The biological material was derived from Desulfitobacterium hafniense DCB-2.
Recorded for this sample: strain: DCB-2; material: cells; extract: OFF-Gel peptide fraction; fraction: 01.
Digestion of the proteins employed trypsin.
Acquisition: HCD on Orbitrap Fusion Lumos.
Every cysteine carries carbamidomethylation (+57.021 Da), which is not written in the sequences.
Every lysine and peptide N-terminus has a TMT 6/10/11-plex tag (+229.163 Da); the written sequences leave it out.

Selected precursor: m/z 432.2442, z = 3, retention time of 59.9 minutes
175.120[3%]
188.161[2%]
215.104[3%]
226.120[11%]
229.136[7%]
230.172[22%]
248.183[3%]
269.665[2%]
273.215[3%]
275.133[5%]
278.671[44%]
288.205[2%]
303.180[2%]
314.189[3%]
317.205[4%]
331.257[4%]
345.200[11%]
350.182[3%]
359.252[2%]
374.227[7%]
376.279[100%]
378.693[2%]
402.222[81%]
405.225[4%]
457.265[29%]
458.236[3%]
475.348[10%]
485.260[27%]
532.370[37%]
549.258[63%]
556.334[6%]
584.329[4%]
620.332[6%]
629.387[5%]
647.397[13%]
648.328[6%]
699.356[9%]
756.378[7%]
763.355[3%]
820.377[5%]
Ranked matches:
1. DGM[Oxidation]VDGVK | secure
Modified residues: oxidation on M3
Chemical formula: C49[13C]8H97N11[15N]2O18S
Mass error: +8.0 ppm
Intensity explained: 76%
Protein match: Urocanate reductase (Dhaf_3960, B8FSI5)
Species: Desulfitobacterium hafniense
Marked peaks:
y(1)	376.279
y(2)	475.348
y(3)	532.370
y(4)	647.397
b(1)	345.200
b(2)	402.222
b(3)	549.258
b(4)	648.328
b(5)	763.355
b(6)	820.377
y(1)-NH3	359.252
y(4)-H2O	629.387
b(3)-CH4SO	485.260
b(4)-CH4SO	584.329
b(5)-CH4SO	699.356
b(6)-CH4SO	756.378
a(1)	317.205
a(2)	374.227
a(4)	620.332
internal VD	215.104
cleaved tag	230.172